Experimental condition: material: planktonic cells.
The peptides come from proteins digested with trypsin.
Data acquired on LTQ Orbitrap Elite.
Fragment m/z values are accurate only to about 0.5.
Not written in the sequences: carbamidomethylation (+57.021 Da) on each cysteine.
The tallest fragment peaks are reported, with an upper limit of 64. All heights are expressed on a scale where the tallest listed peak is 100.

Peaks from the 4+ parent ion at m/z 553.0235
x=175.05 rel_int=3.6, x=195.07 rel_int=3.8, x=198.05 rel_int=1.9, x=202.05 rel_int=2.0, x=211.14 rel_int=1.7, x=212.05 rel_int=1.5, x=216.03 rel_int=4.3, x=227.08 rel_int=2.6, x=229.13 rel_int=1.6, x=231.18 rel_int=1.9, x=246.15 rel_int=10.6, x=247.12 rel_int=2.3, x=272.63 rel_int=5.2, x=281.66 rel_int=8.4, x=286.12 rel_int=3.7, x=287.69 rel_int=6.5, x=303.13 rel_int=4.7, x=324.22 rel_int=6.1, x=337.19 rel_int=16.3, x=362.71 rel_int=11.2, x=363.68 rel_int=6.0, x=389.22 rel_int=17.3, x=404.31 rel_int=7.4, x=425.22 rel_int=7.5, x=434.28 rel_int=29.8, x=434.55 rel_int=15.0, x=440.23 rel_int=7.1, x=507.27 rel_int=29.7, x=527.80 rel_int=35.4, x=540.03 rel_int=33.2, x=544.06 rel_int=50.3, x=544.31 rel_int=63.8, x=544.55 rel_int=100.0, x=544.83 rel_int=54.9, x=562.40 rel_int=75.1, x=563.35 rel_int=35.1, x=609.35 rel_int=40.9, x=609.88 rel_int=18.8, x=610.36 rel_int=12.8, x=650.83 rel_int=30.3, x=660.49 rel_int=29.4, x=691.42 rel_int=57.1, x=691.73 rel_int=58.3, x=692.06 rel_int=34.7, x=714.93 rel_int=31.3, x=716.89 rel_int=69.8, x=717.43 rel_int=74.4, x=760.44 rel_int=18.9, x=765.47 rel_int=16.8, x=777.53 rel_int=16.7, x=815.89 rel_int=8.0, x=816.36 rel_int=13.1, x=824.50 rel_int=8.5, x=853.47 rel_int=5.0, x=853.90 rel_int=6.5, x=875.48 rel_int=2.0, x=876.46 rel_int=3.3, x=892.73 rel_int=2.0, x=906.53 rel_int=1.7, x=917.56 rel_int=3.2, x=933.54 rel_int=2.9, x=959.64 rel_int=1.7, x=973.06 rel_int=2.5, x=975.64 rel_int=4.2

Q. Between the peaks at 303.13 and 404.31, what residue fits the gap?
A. Difference 101.18, in line with threonine (T) (residue mass 101.05).

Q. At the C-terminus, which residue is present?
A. It is lysine (K).

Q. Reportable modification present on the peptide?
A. Nope.

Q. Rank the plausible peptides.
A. HGFIDRAEQYTNSQGTTRK [0.99]

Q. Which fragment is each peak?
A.
y2: 303.13
y3: 404.31
y5: 562.40
y5 2+: 281.66
y7: 777.53
y7 2+: 389.22
y18 3+: 691.73
b2: 195.07
b9 2+: 527.80
b10 2+: 609.35
b12 2+: 716.89
b13 3+: 507.27
b14 2+: 824.50
b3-H2O: 324.22
b11-H2O 2+: 650.83
b13 2+ or y7-NH3: 760.44
y5 M+1: 563.35

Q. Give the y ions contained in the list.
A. y2, y3, y5, y7 and y18.

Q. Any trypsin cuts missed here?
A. Missed cleavages: 2; C-terminal to R6 and R18.

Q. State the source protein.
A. Pyridine nucleotide-disulfide oxidoreductase (BAE27_00795, A0A1E7YRJ4), residues 293 to 311; the same sequence is also encoded elsewhere (other genes: 1).